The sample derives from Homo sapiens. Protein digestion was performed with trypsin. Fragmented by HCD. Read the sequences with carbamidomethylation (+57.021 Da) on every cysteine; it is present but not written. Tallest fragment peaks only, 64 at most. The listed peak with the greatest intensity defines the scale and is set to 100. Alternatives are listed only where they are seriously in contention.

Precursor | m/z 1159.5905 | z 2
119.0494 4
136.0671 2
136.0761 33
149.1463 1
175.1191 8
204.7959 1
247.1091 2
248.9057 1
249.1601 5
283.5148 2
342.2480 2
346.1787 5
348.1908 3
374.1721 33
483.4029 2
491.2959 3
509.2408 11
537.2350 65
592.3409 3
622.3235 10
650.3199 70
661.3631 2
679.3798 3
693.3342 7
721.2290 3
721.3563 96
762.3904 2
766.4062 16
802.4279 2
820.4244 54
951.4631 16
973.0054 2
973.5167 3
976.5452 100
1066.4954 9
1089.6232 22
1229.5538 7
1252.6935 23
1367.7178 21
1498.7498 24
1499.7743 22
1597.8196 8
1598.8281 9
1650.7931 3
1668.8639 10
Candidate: [Gln->pyro-Glu]-QYVYIAVMDYLPISSTSTKR [very high, 99%]
Modifications: cyclisation to pyroglutamate on the N-terminus | Matched intensity: 92% | Bonds covered: 14 of 19 | Protein: Inactive phospholipase D5 (PLD5, Q8N7P1) | Residues: 338-357 | Stretches of unproven order: Q1-V3, P12-I13, S17-K19
Ions assigned: y1 = 175.1191, y4 = 491.2959, y5 = 592.3409, y6 = 679.3798, y7 = 766.4062, y9 = 976.5452, y10 = 1089.6232, y11 = 1252.6935, y12 = 1367.7178, y13 = 1498.7498, y14 = 1597.8196, y15 = 1668.8639, y17(2+) = 973.0054, b3 = 374.1721, b4 = 537.2350, b5 = 650.3199, b6 = 721.3563, b7 = 820.4244, b8 = 951.4631, b9 = 1066.4954, b10 = 1229.5538, y6-H2O = 661.3631, a2 = 247.1091, a3 = 346.1787, a4 = 509.2408, a5 = 622.3235, internal-YIA = 348.1908, immonium Y = 136.0761, y14 13C = 1598.8281